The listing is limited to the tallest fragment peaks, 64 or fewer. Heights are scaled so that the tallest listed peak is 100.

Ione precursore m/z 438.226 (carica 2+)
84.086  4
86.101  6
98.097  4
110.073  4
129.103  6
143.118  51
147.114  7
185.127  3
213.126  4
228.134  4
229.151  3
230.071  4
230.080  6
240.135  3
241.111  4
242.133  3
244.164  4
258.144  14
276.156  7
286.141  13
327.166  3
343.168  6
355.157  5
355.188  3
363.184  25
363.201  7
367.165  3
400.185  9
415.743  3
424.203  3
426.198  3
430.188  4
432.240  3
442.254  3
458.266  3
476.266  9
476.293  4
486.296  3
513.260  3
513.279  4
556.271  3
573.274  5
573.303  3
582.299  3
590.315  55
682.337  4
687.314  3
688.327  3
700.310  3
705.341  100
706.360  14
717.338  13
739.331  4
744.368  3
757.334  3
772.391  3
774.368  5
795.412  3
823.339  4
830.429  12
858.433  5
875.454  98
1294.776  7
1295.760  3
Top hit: [+57.0215]-LDNLSEK
Posterior probability: 0.45
Alternative assignments: [+57.0215]-IDNLSEK (confidence 0.45)
Measured neutral mass: 874.437 Da
Marked peaks (top candidate): 129.10 (y1-H2O); 143.12 (a1); 147.11 (y1); 228.13 (int NL); 258.14 (a2); 276.16 (y2); 286.14 (b2); 363.18 (y3); 400.19 (b3); 458.27 (y4-H2O); 476.27 (y4); 513.26 (b4); 582.30 (b5-H2O); 590.32 (y5); 688.33 (y6-NH3); 705.34 (y6); 875.45 (precursor)

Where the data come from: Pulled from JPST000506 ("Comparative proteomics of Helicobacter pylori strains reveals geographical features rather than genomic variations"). The sample: organism: Helicobacter pylori. Digested with trypsin.